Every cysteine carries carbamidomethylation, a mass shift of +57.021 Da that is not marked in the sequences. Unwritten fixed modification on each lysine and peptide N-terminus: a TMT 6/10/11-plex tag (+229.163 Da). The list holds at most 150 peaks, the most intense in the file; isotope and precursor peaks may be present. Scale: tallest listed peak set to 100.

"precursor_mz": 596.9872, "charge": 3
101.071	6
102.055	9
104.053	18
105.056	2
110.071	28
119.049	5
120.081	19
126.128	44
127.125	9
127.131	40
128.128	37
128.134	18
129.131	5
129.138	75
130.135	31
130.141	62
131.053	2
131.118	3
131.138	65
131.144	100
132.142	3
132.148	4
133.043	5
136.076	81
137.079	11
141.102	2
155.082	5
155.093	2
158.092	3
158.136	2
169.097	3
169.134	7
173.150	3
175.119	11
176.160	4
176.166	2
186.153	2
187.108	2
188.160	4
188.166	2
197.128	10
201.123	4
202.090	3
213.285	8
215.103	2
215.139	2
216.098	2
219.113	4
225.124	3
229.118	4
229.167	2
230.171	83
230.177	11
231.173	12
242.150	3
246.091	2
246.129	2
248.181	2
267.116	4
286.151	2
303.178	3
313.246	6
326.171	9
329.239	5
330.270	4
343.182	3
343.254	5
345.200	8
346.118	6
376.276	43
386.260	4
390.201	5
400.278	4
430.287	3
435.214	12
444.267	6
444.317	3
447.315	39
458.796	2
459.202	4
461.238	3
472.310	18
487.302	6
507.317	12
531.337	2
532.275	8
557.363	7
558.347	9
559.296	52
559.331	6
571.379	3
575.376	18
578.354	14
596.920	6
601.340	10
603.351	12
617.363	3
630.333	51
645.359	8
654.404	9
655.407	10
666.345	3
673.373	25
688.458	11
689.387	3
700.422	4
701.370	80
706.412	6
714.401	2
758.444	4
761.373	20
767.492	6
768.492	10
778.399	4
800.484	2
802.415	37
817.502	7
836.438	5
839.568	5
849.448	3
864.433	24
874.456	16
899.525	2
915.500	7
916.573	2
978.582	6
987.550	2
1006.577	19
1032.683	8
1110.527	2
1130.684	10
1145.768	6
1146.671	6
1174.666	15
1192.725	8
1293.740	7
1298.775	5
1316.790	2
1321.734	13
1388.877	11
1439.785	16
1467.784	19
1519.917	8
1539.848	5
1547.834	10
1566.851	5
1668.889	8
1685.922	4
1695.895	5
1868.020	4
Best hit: LSENEIICNALQR (confidence 0.90)
Modified residues: only the fixed ones
Formula: C72[13C]4H130N21[15N]O25S
Backbone bonds with an ion: 11 of 12
From protein: Calcium-binding and coiled-coil domain-containing protein 2 (CALCOCO2, Q13137)
Species: Homo sapiens
Neutral mass: 1787.940 Da
Order taken from the database: A10-L11
Fragment annotation: reporter ion 131.14, whole tag 230.17, reporter ion 129.14, reporter ion 131.14, reporter ion 130.14, reporter ion 126.13, reporter ion 127.13, reporter ion 128.13, b5 802.42, reporter ion 130.14, b4 673.37, y6 761.37, reporter ion 128.13, y7 874.46, whole tag isotope 231.17, y1 175.12, y5 601.34, immonium E 102.06, reporter ion 127.13, b6 915.50, immonium Q 101.07, y4 487.30, b3 559.33, b1 343.25, reporter ion 129.13, immonium C(cam) 133.04, reporter ion isotope 132.15, y2 303.18, b2 430.29, reporter ion isotope 132.14, y1-17 158.09, y2-17 286.15, y8 987.55, a3 531.34

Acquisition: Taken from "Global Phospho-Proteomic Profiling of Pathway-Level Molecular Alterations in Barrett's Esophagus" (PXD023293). The sample originates from Homo sapiens. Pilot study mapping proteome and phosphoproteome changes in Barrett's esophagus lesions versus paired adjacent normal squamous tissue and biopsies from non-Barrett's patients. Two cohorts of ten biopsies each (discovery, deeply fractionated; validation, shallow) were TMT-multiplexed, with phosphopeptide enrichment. Experimental condition: material: esophageal biopsy; multiplexed: Barrett's esophagus, paired adjacent normal and non-Barrett's control biopsies. Proteins were cut into peptides with trypsin. Instrument | Q Exactive HF-X. Fragments with a clear isotope pattern were recalculated as singly charged ions.